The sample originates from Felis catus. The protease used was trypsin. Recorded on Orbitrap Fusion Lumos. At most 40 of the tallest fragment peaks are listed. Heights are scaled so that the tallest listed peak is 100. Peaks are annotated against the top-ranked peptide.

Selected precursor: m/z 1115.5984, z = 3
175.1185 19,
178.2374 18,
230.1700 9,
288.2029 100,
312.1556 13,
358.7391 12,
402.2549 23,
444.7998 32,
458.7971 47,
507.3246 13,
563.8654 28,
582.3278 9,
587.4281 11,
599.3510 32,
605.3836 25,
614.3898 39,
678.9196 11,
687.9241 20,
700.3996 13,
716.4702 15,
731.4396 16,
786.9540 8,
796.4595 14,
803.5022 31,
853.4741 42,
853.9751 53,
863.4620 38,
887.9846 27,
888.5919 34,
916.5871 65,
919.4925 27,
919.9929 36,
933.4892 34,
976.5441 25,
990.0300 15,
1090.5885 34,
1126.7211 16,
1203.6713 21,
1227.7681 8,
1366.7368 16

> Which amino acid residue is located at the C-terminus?
Arginine, written R.

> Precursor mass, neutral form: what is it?
3343.773 Da, from (m/z − 1.00728) × 3.

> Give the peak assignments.
y1+ +R 175.1185 | y2+ +L 288.2029 | y5+ +PVD 599.3510 | y6+ +T 700.3996 | y7+ +Y 863.4620 | y8+ +I 976.5441 | y9+ +N 1090.5885 | y10+ +L 1203.6713 | y11+ +Y 1366.7368 | b1+ +[TMT6plex]-K[TMT6plex] 587.4281 | b2+ +E 716.4702 | b2++ 358.7391 | b3+ +S 803.5022 | b3++ 402.2549 | b4+ +I 916.5871 | b4++ 458.7971 | b5++ +P 507.3246 | b6+ +L 1126.7211 | b6++ 563.8654 | b7+ +T 1227.7681 | b7++ 614.3898 | b8++ +F 687.9241 | b9++ +S 731.4396 | b11++ +ED 853.4741 | b12++ +C[Carbamidomethyl] 933.4892 | b13++ +L 990.0300 | y5-NH3+ 582.3278 | b7-H2O++ 605.3836 | b8-H2O++ 678.9196 | b10-H2O++ 786.9540 | a4+ 888.5919 | int(PVD) 312.1556 | tag ion 230.1700 | b11++ iso1 853.9751

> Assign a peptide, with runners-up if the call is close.
[TMT6plex]-K[TMT6plex]ESIPLTFSEDC[Carbamidomethyl]LYLNIYTPVDLR (firm, 99%)

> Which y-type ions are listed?
y1, y2, y5, y6, y7, y8, y9, y10 and y11.

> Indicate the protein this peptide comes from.
Carboxylic ester hydrolase (CES1, A0ABI7W0T3), residues 83 to 106 (other genes whose proteins hold it: 1).

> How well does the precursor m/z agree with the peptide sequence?
m/z calculated: 1115.5999. Resulting error: -1.4 ppm.

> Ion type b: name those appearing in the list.
b1, b2, b3, b4, b5, b6, b7, b8, b9, b11, b12 and b13.